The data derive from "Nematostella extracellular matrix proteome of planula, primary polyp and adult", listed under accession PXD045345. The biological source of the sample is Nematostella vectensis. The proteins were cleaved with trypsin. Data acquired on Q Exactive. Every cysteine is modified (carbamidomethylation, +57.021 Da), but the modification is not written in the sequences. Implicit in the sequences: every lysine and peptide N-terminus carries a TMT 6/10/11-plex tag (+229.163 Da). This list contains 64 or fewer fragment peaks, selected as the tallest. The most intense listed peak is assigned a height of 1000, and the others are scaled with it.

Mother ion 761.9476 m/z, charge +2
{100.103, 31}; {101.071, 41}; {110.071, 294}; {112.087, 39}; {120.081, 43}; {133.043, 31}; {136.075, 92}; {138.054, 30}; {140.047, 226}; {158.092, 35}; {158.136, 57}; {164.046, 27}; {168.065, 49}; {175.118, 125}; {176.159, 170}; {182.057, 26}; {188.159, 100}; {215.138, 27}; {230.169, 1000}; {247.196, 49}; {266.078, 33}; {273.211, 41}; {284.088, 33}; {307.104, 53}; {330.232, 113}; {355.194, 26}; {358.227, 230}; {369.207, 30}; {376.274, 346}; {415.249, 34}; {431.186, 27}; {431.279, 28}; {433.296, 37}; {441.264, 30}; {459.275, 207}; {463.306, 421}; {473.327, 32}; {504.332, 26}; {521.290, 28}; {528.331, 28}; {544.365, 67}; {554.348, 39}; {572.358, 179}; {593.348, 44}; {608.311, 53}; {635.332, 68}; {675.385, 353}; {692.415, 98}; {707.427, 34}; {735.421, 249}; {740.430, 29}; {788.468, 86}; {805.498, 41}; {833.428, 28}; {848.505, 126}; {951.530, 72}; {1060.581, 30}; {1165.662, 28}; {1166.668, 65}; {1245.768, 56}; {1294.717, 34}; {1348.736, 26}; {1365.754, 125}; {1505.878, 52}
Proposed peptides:
1) QTIYLPDSK	very high, 99%
Molecular formula: C64[13C]8H117N13[15N]2O20
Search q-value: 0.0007
Precursor neutral mass: 1521.881 Da
Order taken from the database: P6-D7
Ion assignments: imm(Q) at 101.071, imm(Y) at 136.075, internal TI at 215.138, tag ion at 230.169, a1 at 330.232, b1 at 358.227, y1 at 376.274, a2 at 431.279, b2-H2O at 441.264, b2 at 459.275, y2 at 463.306, a3 at 544.365, b3-H2O at 554.348, b3 at 572.358, y4 at 675.385, a4 at 707.427, b4 at 735.421, y5 at 788.468, b5 at 848.505, y6 at 951.530, b7 at 1060.581, y8 at 1165.662